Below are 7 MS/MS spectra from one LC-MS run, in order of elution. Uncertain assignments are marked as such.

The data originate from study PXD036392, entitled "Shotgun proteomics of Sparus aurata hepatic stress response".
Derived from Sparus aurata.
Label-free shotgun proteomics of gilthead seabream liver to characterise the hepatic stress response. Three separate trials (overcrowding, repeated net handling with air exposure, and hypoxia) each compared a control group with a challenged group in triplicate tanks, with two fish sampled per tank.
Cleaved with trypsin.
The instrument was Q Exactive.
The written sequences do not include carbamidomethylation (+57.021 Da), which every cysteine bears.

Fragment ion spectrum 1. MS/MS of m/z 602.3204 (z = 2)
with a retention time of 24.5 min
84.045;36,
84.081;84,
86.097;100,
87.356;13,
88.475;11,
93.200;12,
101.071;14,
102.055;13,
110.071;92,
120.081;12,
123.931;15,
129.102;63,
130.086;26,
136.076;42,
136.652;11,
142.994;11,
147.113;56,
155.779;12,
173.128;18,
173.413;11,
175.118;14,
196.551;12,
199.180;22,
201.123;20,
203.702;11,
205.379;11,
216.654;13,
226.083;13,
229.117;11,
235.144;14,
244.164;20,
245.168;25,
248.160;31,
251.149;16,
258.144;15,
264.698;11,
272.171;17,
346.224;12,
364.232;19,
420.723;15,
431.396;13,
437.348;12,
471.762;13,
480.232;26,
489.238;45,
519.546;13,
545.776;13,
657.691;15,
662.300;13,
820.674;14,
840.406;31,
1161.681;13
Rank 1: none found

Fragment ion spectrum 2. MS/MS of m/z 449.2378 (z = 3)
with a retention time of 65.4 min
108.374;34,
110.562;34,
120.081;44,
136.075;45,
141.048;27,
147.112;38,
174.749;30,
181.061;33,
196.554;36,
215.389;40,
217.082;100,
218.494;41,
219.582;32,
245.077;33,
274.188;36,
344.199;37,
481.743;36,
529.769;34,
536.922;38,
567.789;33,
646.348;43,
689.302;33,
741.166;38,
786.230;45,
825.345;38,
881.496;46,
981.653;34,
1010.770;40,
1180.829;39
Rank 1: unknown

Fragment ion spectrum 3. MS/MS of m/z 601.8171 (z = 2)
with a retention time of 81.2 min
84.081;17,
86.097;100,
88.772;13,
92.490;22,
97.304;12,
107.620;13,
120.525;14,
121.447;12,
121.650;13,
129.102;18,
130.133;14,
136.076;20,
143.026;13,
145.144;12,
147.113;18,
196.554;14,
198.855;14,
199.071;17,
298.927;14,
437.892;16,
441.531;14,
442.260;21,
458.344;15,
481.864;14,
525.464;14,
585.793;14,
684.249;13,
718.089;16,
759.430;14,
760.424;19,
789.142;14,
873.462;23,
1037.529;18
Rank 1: unassigned

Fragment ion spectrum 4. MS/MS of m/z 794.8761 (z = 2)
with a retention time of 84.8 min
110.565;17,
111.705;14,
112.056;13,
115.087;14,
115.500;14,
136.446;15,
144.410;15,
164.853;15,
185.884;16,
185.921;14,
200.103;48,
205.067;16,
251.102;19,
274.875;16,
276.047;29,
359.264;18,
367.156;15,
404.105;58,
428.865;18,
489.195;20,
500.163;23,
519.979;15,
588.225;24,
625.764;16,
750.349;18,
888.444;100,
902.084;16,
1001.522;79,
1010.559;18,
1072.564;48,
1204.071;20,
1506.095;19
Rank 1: no confident match

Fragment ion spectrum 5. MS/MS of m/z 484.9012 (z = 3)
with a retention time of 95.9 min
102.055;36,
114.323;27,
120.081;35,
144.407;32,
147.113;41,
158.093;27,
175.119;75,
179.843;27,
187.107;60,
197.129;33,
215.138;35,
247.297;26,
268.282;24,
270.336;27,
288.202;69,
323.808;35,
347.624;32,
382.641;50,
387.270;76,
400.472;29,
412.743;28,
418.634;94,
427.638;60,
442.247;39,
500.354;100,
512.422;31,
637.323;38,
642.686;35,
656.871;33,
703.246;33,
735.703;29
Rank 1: unidentified

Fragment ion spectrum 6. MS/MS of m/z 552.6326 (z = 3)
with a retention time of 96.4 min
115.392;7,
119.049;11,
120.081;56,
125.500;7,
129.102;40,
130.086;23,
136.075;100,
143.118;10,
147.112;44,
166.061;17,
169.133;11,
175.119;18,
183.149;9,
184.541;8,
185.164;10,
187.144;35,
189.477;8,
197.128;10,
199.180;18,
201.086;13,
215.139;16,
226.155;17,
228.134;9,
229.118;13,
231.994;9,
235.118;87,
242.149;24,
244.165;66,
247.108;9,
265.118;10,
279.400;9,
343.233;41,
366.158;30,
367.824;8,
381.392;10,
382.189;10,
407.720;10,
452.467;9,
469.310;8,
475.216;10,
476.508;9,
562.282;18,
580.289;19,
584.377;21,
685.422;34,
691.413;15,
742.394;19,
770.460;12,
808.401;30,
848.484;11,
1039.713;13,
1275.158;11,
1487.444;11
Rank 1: unknown

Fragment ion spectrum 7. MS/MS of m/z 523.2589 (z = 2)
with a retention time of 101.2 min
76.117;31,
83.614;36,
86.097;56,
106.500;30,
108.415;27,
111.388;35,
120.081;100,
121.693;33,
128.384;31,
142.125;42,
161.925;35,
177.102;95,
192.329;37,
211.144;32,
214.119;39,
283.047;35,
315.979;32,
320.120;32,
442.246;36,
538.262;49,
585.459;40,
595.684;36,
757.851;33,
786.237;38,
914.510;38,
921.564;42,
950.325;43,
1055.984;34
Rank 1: no peptide assigned